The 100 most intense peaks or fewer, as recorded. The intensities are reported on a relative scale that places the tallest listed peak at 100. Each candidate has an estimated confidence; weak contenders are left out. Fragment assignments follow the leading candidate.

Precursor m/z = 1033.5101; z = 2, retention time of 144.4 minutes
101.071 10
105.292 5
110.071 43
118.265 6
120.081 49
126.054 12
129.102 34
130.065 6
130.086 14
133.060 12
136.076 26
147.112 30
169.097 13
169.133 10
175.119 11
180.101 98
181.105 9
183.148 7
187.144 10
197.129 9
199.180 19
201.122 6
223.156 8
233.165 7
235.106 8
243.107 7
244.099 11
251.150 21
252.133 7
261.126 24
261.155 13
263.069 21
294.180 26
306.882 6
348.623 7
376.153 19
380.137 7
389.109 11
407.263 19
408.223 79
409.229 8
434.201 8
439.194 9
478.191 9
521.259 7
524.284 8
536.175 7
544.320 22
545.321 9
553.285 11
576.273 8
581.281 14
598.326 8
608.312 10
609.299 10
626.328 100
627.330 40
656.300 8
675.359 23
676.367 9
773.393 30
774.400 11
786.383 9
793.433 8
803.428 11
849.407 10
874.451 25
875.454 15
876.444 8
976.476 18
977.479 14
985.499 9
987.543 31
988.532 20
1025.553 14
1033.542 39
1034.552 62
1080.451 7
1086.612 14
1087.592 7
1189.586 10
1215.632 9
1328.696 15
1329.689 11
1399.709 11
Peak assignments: 101.071 (immonium Q); 110.071 (immonium H); 120.081 (immonium F); 129.102 (y1-H2O+); 130.086 (y1-NH3+); 147.112 (y1+); 197.129 (b2-CH4SO+); 261.126 (b2+); 294.180 (y2+); 376.153 (b3+); 407.263 (y3+); 544.320 (y4+); 545.321 (y4+ iso1); 675.359 (y5+); 676.367 (y5+ iso1); 786.383 (y6-NH3+); 803.428 (y6+); 874.451 (y7+); 875.454 (y7+ iso1); 987.543 (y8+); 1086.612 (y9+); 1328.696 (y11+); 1329.689 (y11+ iso1)
Hits:
* IM[Oxidation]DGSFANQVLAQMHLFK (almost certain, 99%)
Mods: oxidation on M2; Formula: C92H144N24O26S2; Precursor error: -3.3 ppm; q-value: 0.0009

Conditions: Cleavage enzyme: trypsin. Tandem mass spectra were obtained on Q Exactive by means of HCD fragmentation.